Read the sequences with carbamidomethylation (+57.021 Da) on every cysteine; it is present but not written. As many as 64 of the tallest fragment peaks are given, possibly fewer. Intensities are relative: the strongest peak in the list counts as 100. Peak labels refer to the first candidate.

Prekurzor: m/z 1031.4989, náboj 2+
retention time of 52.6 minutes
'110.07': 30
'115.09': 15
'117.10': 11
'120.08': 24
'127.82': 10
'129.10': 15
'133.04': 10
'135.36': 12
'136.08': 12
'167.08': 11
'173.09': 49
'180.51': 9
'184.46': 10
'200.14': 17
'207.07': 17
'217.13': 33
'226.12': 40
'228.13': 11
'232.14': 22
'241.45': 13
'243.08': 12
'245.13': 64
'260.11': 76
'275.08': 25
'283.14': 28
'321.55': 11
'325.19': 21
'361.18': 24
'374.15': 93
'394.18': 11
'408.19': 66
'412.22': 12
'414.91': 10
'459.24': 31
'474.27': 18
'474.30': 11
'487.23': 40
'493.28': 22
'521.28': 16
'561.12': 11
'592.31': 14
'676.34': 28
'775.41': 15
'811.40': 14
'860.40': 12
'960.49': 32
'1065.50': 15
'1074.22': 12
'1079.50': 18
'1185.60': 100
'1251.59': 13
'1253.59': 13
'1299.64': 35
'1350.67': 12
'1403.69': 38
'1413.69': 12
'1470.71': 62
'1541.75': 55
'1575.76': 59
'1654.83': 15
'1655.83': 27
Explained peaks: y2 +PG 173.09, y9 1065.50, y11 +SV 1251.59, y12 +V 1350.67, y14 +PQ 1575.76, b2 +VC 260.11, b3 +N 374.15, b4 +I 487.23, b7 +PQV 811.40, a4 459.24, internal NIP 325.19, internal PQVS 412.22, immonium F 120.08, immonium C(cam) 133.04
Likeliest peptide: VCNIPQVSVCPFQKTMPG
Posterior probability: 0.90
Alternative assignments: none
Mods: only the fixed ones
Calculated mass: 2060.9846 Da
Precursor error: -0.6 ppm
Share of listed intensity explained: 30%
Backbone bonds with an ion: 7 of 17
Precursor neutral mass: 2060.983 Da
Specificity: one end was not made by the enzyme
Order not shown by the fragments: V1-C2, P5-Q6, S8-V9, C10-M16, P17-G18

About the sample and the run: The proteins had been digested by trypsin. Acquisition: HCD on Orbitrap Exploris 480.